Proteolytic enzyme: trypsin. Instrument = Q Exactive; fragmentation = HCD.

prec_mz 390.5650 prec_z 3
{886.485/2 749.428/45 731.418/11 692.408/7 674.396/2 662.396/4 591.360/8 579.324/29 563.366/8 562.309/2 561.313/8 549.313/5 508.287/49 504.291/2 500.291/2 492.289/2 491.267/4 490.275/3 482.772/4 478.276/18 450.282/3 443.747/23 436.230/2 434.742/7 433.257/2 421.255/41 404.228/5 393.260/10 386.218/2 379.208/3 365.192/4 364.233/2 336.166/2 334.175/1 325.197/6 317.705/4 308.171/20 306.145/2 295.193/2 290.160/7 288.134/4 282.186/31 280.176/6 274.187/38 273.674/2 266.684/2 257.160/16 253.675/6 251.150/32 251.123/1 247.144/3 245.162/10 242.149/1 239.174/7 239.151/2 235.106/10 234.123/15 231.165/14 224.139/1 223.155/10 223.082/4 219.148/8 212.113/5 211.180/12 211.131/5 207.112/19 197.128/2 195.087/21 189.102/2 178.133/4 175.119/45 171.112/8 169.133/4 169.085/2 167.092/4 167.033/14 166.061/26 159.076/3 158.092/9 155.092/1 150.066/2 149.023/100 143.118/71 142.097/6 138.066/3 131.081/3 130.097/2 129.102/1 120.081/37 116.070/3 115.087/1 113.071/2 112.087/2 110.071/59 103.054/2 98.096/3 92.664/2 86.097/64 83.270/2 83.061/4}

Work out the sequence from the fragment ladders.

Precursor m/z 390.5650, charge 3+, neutral mass 1168.673 Da.

y ladder from the C-terminus, baseline water + proton = 19.018:
y1 175.119: +156.101 = R
y2 274.187: +99.068 = V
y4 508.287: +234.100 = perhaps A + Y, or F + S, or H + P (order unknown)
y5 579.324: +71.037 = A
y6 692.408: +113.084 = L/I
y8 886.485: +194.077 = perhaps G + H (order unknown)
What is left from the last y ion to MH+: 283.20 = a gap, not read here

Reading the b ions from the N-terminus, with a proton (1.007) as the start:
b2 171.112: +170.105 = perhaps A + V, or G + L/I (order unknown)
b4 421.255: +250.143 = perhaps H + L/I (order unknown)
b5 478.276: +57.021 = G
b6 591.360: +113.084 = L/I
b7 662.396: +71.036 = A
b8 749.428: +87.032 = S
Difference between MH+ less water and the last b ion: 402.24 = a gap, not read here

Between the cleavages of b 171.112 and y 886.485, by the precursor mass: 113.09 = L/I
Between the cleavages of b 421.255 and y 886.485, by the precursor mass: 137.05 = H
Between the cleavages of b 749.428 and y 274.187, by the precursor mass: 147.07 = F

Partial sequence: [gap 170.105]LHGLASFVR. L is written for L/I.

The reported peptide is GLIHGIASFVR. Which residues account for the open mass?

170.105 Da is GL, whose residues add up to 170.106.
Its calculated mass is 1168.672 Da, and the precursor gives 1168.673.

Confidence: 0.99
Assignments: 175.119 y1 | 274.187 y2 | 508.287 y4 | 579.324 y5 | 692.408 y6 | 886.485 y8 | 443.747 y8²⁺ | 500.291 y9²⁺ | 171.112 b2 | 421.255 b4 | 211.131 b4²⁺ | 478.276 b5 | 591.360 b6 | 662.396 b7 | 749.428 b8 | 158.092 y1-NH3 | 257.160 y2-NH3 | 404.228 y3-NH3 | 490.275 y4-H2O | 561.313 y5-H2O | 674.396 y6-H2O | 434.742 y8-H2O²⁺ | 731.418 b8-H2O | 143.118 a2 | 393.260 a4 | 450.282 a5 | 563.366 a6 | 131.081 int AS-CO | 159.076 int AS | 167.092 int HG-CO | 195.087 int HG | 207.112 int SF-CO | 219.148 int FV-CO | 223.155 int IH-CO | 235.106 int SF | 242.149 int GIA | 247.144 int FV | 251.150 int IH | 288.134 int ASF-H2O | 306.145 int ASF | 308.171 int IHG | 334.175 int SFV | 364.233 int LIH | 379.208 int HGIA | 86.097 immonium L/I | 110.071 immonium H | 112.087 immonium R-NH3 | 120.081 immonium F